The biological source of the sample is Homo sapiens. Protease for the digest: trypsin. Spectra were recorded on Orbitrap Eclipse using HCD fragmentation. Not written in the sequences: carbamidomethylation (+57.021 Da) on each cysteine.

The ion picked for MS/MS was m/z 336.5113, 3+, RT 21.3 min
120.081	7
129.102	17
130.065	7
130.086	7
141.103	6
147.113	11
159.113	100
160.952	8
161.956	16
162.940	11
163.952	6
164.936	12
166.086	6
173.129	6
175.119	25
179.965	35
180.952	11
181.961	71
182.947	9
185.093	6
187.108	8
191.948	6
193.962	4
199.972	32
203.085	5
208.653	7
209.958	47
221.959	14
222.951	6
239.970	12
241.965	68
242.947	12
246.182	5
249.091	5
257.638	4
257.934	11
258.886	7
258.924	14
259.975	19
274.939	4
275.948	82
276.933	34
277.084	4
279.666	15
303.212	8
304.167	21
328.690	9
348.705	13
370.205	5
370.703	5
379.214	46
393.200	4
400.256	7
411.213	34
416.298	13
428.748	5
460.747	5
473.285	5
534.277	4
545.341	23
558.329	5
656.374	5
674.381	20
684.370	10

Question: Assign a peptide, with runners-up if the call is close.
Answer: SVM[Oxidation]EELKR
Match probability: 0.99

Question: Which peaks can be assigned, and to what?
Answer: 159.113: a2; 175.119: y1; 187.108: b2; 208.653: y3(2+); 303.212: y2; 328.690: y5-H2O(2+); 379.214: y6-CH4SO(2+); 411.213: y6(2+); 416.298: y3; 428.748: y7-CH4SO(2+); 460.747: y7(2+); 545.341: y4; 656.374: y5-H2O; 674.381: y5

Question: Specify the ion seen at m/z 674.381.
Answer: m/z 674.381 is due to y5, that is, the last 5 residues (EELKR), charge 1+.

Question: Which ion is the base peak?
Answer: The ion a2 accounts for m/z 159.113: the first 2 residues (SV), charge 1+, minus CO.